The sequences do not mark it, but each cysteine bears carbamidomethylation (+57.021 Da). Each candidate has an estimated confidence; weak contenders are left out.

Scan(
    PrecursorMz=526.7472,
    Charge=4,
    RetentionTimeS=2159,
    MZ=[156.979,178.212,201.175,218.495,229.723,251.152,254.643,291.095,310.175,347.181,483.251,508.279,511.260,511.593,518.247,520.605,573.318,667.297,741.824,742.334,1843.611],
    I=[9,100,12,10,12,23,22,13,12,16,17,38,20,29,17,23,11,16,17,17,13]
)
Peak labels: y2 = 310.175 | y4 = 508.279 | y4 2+ = 254.643 | b2 = 251.152 | b11 2+ = 741.824 | y11-NH3 2+ = 667.297 | b3-H2O = 347.181
Assignment: HLNK(gg)M(ox)QNHGYENPTYK (highly likely, 90%)
Mods: a diglycine remnant of ubiquitin on K4 and oxidation on M5; Molecular formula: C90H134N28O29S; Precursor mass error: +0.2 ppm; Matched intensity: 32%; Backbone bonds with an ion: 4 of 15; From protein: Amyloid beta precursor like protein 2 (APLP2, Q06481); Location: 741-756; Organism: Homo sapiens; Precursor neutral mass: 2102.960 Da

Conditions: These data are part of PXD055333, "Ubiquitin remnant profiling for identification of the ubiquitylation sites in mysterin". The sample analysed here came from Homo sapiens. The sample: strain: HEK293T; material: cells; genotype: mysterin ATPase mutant (K2426A/K2775A) overexpression; extract: K-ε-GG ubiquitin remnant peptide enrichment. Digestion: trypsin. Precursors were fragmented using HCD; instrument: Orbitrap Fusion Lumos.